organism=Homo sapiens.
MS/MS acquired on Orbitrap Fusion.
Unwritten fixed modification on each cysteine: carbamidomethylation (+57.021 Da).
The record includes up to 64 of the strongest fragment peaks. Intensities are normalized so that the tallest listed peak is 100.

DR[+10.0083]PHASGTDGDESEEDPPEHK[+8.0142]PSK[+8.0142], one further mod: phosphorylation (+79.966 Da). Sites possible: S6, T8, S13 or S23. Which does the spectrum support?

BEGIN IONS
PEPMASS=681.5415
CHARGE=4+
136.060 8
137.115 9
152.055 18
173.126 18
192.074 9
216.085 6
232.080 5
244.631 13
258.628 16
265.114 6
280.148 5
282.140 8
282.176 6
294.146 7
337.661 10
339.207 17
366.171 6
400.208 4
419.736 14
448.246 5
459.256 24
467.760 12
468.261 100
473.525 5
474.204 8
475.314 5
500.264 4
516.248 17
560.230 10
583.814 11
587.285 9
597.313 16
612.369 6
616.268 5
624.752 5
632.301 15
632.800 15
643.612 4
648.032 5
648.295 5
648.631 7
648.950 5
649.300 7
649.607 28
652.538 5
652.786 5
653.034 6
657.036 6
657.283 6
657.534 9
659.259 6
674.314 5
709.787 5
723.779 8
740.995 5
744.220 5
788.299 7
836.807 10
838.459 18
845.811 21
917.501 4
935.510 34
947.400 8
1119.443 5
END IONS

Ion evidence (b9++ at 474.204, b11++ at 560.230 and b9 at 947.400) fits S13, not T8. S13, not S6, is consistent with b6++ at 337.661, b9++ at 474.204 and b11++ at 560.230. The observation of y8++ at 468.261, y7 at 838.459 and y8 at 935.510 is consistent with S13 and inconsistent with S23. The modification is located at S13, i.e. DR[+10.0083]PHASGTDGDES[+79.9663]EEDPPEHK[+8.0142]PSK[+8.0142].

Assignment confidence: very strong, 99%
Assignments:
ion	m/z
y1-H2O	137.115
b4++	258.628
b2-NH3	265.114
b2	282.140
b5++	294.146
b6++	337.661
y3	339.207
b7++	366.171
y7++	419.736
y8-H2O++	459.256
y8++	468.261
b9++	474.204
y4	475.314
int. PEHK[+8.0142]	500.264
b4	516.248
b11++	560.230
b5	587.285
int. PPEHK[+8.0142]	597.313
y5	612.369
b12++	624.752
precursor-H3PO4++++	657.036
b6-NH3	657.283
b13-H3PO4++	659.259
b6	674.314
b14-H3PO4++	723.779
b15-H3PO4++	788.299
y7	838.459
b16-H3PO4++	845.811
y8-H2O	917.501
y8	935.510
b9	947.400
b11	1119.443